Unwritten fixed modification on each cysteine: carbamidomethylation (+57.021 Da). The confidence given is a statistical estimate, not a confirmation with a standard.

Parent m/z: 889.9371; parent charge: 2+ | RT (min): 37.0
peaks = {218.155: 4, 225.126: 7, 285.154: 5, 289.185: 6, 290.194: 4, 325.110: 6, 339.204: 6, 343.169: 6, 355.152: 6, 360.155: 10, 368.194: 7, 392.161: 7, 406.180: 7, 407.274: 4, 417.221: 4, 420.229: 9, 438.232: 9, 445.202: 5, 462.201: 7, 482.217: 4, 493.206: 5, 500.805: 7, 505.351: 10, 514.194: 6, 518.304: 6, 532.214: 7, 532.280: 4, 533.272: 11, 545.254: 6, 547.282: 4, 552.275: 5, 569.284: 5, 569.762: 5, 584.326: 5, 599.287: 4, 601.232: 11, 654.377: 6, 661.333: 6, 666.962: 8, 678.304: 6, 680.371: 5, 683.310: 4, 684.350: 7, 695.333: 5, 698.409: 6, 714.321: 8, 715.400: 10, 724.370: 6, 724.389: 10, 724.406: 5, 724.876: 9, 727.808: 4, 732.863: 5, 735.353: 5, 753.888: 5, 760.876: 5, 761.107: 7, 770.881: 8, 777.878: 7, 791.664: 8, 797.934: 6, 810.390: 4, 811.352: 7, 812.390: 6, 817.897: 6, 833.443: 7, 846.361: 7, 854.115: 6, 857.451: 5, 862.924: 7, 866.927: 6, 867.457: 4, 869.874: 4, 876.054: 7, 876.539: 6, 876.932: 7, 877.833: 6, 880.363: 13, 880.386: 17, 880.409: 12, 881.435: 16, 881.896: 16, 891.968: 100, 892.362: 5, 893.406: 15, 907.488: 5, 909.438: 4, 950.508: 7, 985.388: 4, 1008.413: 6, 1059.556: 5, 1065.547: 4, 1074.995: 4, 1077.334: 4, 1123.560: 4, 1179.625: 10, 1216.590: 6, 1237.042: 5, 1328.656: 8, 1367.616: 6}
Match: GSTSHMLASVLQEAGYK
Assignment confidence: 90%
Calculated mass: 1777.8669 Da | Precursor error: -4.1 ppm | Cleavages seen: 7 of 16 | Measured neutral mass: 1777.860 Da | Residues the ladder does not order: G1-S2, T3-M6, A8-S9, V10-L11, Q12-E13, A14-G15, Y16-K17
Assigned peaks: 881.435 (p-NH3 2+), 533.272 (y10 2+), 601.232 (b6), 438.232 (y4), 714.321 (b7), 678.304 (y6-NH3), 817.897 (y15 2+), 735.353 (b15 2+), 695.333 (y6), 907.488 (y8), 1065.547 (y10)

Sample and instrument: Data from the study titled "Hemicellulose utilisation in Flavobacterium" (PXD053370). Sample source (organism): Flavobacterium sp. F52. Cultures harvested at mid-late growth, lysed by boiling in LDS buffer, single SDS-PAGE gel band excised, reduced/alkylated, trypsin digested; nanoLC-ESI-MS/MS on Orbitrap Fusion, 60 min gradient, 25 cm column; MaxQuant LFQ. Experimental condition: strain: DSM2064 (UW101); material: whole cells; medium: minimal A medium with xyloglucan. The protease here was trypsin. Acquisition was done on Orbitrap Fusion.